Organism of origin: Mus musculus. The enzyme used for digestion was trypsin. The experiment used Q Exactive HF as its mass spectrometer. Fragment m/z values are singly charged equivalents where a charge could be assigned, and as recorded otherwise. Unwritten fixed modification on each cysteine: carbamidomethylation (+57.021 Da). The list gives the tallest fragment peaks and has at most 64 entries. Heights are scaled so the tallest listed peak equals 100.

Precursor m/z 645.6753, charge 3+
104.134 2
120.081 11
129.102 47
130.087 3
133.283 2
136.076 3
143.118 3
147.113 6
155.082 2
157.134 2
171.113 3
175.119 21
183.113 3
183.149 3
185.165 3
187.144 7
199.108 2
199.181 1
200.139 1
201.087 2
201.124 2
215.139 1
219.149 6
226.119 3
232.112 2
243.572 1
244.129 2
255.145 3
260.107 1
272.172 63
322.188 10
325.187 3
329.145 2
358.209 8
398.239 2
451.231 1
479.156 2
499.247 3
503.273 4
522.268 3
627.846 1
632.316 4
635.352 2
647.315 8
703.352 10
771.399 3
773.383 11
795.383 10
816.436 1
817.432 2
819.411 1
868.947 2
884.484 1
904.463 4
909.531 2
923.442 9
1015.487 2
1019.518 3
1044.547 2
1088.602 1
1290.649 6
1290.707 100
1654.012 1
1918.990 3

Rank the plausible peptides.
KAVNDVSGLKQCLAEFR, 0.99

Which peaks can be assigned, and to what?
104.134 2 ?
120.081 11 Imm-F
129.102 47 ?
130.087 3 ?
133.283 2 ?
136.076 3 ?
143.118 3 ?
147.113 6 ?
155.082 2 ?
157.134 2 ?
171.113 3 ?
175.119 21 y1
183.113 3 b2-NH3
183.149 3 ?
185.165 3 ?
187.144 7 ?
199.108 2 ?
199.181 1 ?
200.139 1 b2
201.087 2 ?
201.124 2 ?
215.139 1 ?
219.149 6 ?
226.119 3 y3++
232.112 2 ?
243.572 1 ?
244.129 2 ?
255.145 3 ?
260.107 1 ?
272.172 63 ?
322.188 10 y2
325.187 3 ?
329.145 2 ?
358.209 8 ?
398.239 2 ?
451.231 1 y3
479.156 2 ?
499.247 3 ?
503.273 4 ?
522.268 3 y4
627.846 1 ?
632.316 4 ?
635.352 2 y5
647.315 8 ?
703.352 10 ?
771.399 3 b8
773.383 11 ?
795.383 10 y6
816.436 1 ?
817.432 2 ?
819.411 1 ?
868.947 2 ?
884.484 1 b9
904.463 4 ?
909.531 2 ?
923.442 9 y7
1015.487 2 ?
1019.518 3 ?
1044.547 2 ?
1088.602 1 ?
1290.649 6 ?
1290.707 100 ?
1654.012 1 ?
1918.990 3 ?

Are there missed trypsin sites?
The missed-cleavage count is 2, with no cut after K1 and K10.

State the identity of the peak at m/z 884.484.
You are looking at b9 at m/z 884.484, which corresponds to the first 9 residues (KAVNDVSGL), charge 1+.